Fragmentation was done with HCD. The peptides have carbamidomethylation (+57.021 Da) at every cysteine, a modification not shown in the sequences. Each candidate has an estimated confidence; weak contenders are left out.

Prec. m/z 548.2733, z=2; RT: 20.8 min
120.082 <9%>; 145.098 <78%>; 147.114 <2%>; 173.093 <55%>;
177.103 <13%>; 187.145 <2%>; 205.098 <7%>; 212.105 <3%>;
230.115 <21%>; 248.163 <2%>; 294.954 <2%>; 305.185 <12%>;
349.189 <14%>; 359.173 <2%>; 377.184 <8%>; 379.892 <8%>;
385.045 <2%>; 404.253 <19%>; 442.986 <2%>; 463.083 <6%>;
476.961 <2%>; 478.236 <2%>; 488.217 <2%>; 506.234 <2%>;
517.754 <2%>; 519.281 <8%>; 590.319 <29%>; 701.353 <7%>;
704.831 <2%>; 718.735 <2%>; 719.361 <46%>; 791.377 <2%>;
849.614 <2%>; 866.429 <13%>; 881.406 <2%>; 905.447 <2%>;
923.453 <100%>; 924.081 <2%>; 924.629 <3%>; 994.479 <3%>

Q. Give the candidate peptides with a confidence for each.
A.
1. TAGFEADVGTK (99%)

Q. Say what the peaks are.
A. 923.453 is y9, 145.098 is a2, 173.093 is b2, 719.361 is y7, 590.319 is y6, 230.115 is b3, 404.253 is y4, 349.189 is a4, 177.103 is int. GF-CO, 866.429 is y8, 305.185 is y3, 120.082 is immonium F, 519.281 is y5, 377.184 is b4, 205.098 is int. GF, 701.353 is y7-H2O, 212.105 is b3-H2O, 147.114 is y1, 905.447 is y9-H2O, 359.173 is b4-H2O, 248.163 is y2, 488.217 is b5-H2O